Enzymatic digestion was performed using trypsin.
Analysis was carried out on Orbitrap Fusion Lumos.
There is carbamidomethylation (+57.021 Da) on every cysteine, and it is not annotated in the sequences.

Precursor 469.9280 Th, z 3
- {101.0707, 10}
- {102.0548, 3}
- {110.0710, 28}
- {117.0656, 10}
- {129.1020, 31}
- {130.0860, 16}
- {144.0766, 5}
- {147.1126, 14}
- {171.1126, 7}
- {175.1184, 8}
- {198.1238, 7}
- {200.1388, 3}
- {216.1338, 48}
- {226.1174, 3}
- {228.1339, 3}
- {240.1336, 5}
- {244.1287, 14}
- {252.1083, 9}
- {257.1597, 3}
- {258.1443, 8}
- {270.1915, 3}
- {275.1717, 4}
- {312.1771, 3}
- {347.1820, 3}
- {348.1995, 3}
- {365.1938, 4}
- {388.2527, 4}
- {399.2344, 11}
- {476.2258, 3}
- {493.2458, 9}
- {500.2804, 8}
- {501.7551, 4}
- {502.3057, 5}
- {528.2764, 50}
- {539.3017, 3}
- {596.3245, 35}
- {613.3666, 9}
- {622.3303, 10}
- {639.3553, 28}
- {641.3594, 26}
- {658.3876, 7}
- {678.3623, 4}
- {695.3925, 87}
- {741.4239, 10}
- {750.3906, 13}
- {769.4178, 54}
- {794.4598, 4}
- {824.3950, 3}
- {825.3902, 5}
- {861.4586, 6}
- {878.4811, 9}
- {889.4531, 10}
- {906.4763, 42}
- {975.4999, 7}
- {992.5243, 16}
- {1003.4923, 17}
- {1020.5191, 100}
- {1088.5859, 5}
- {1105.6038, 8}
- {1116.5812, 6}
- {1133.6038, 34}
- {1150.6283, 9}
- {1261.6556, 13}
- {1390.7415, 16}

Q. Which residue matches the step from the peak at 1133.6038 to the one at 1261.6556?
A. The residue matching the gap of 128.0518 is glutamine (Q), residue mass 128.0586.

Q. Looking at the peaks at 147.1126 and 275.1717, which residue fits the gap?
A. The distance between the peaks is 128.0591, which fits the residue mass of glutamine (Q), 128.0586.

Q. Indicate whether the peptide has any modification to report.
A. Modifications to report: none.

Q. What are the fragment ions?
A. [(147.1126, "y1 +K"), (275.1717, "y2 +Q"), (388.2527, "y3 +L"), (639.3553, "y5 +HN"), (270.1915, "b2 +RI"), (399.2344, "b3 +E"), (528.2764, "b4 +E"), (641.3594, "b5 +L"), (769.4178, "b6 +Q"), (906.4763, "b7 +H"), (1020.5191, "b8 +N"), (1133.6038, "b9 +L"), (1261.6556, "b10 +Q"), (129.1020, "y1-H2O"), (130.0860, "y1-NH3"), (257.1597, "y2-H2O"), (258.1443, "y2-NH3"), (622.3303, "y5-NH3"), (750.3906, "y6-NH3"), (312.1771, "b5-H2O²⁺"), (889.4531, "b7-NH3"), (1003.4923, "b8-NH3"), (501.7551, "b8-H2O²⁺"), (1116.5812, "b9-NH3"), (500.2804, "a4"), (613.3666, "a5"), (741.4239, "a6"), (878.4811, "a7"), (992.5243, "a8"), (1105.6038, "a9"), (200.1388, "internal NL-CO"), (228.1339, "internal NL"), (252.1083, "internal HN"), (365.1938, "internal HNL"), (101.0707, "imm. Q"), (102.0548, "imm. E"), (110.0710, "imm. H")]

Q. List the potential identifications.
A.
1. RIEELQHNLQK (confidence 99%)